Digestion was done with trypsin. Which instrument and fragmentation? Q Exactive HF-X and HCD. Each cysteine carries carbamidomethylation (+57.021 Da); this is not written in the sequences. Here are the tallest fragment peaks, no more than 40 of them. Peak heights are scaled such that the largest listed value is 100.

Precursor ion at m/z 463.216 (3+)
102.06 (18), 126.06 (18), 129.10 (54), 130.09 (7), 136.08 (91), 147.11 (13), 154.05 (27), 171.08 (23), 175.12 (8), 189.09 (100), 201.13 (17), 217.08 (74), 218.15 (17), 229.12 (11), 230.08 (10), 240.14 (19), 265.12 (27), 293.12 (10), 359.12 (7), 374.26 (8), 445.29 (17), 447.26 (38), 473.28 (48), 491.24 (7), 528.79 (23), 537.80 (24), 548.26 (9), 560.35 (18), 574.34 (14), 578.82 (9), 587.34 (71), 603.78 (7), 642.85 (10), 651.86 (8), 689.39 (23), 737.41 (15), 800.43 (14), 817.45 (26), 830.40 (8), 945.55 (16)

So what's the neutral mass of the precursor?
Applying (m/z − 1.00728) × 3 yields 1386.626 Da.

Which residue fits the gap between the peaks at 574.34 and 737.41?
They sit 163.07 apart, and that matches tyrosine (Y) (residue mass 163.06).

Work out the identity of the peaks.
immonium Y = 136.08, a2 = 265.12, immonium E = 102.06, y4 = 445.29, y6 = 737.41, y5 = 574.34, b2 = 293.12, y9(2+) = 548.26, y1 = 175.12, y3 = 374.26, y10-18(2+) = 603.78, int(END) = 359.12, y8(2+) = 491.24

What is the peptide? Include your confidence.
1) YENDEYEAAKR [almost certain]
Probable second peptide in the scan: SEVEKQEITQAK, 3+, precursor 463.92. Ions: y1 = 147.11, b2 = 217.08, y2 = 218.15, y4 = 447.26, y5 = 560.35, y6 = 689.39, y7 = 817.45, b7 = 830.40, y8 = 945.55